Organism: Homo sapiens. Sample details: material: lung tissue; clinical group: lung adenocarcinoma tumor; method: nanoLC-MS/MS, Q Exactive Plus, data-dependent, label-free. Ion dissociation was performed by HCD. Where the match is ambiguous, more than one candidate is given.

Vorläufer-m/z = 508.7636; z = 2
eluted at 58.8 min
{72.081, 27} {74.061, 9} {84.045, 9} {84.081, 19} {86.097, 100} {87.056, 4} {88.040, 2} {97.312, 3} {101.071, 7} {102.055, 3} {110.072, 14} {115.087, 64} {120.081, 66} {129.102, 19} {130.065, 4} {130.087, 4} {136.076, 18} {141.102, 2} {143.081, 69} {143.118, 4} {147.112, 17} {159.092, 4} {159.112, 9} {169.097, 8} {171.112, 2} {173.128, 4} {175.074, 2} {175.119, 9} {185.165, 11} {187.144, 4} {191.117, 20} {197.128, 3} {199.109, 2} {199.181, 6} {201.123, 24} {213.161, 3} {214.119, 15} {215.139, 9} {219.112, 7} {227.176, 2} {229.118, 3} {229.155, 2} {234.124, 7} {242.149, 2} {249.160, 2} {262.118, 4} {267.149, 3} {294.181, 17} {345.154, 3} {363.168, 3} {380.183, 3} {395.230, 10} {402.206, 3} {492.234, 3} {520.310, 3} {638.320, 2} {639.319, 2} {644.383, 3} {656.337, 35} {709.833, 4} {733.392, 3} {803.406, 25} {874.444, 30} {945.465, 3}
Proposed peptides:
  AAAFFNTFK	99%
Theoretical neutral mass: 1015.5127 Da
Precursor error: -0.1 ppm
Taxon: Homo sapiens
Observed mass: 1015.513 Da
Fragment ions:
{72.081, 27}[?] {74.061, 9}[imm. T] {84.045, 9}[?] {84.081, 19}[imm. K-NH3] {86.097, 100}[?] {87.056, 4}[imm. N] {88.040, 2}[?] {97.312, 3}[?] {101.071, 7}[?] {102.055, 3}[?] {110.072, 14}[?] {115.087, 64}[a2] {120.081, 66}[imm. F] {129.102, 19}[y1-H2O] {130.065, 4}[?] {130.087, 4}[y1-NH3] {136.076, 18}[?] {141.102, 2}[?] {143.081, 69}[b2] {143.118, 4}[?] {147.112, 17}[y1] {159.092, 4}[?] {159.112, 9}[?] {169.097, 8}[?] {171.112, 2}[?] {173.128, 4}[?] {175.074, 2}[?] {175.119, 9}[?] {185.165, 11}[?] {187.144, 4}[?] {191.117, 20}[int(AF-CO)] {197.128, 3}[?] {199.109, 2}[?] {199.181, 6}[?] {201.123, 24}[?] {213.161, 3}[?] {214.119, 15}[b3] {215.139, 9}[?] {219.112, 7}[int(AF)] {227.176, 2}[?] {229.118, 3}[?] {229.155, 2}[?] {234.124, 7}[int(FN-CO)] {242.149, 2}[?] {249.160, 2}[?] {262.118, 4}[int(FN)] {267.149, 3}[?] {294.181, 17}[y2] {345.154, 3}[int(FNT-H2O)] {363.168, 3}[int(FNT)] {380.183, 3}[?] {395.230, 10}[y3] {402.206, 3}[y6^2+] {492.234, 3}[?] {520.310, 3}[?] {638.320, 2}[y5-H2O] {639.319, 2}[y5-NH3] {644.383, 3}[?] {656.337, 35}[y5] {709.833, 4}[?] {733.392, 3}[?] {803.406, 25}[y6] {874.444, 30}[y7] {945.465, 3}[?]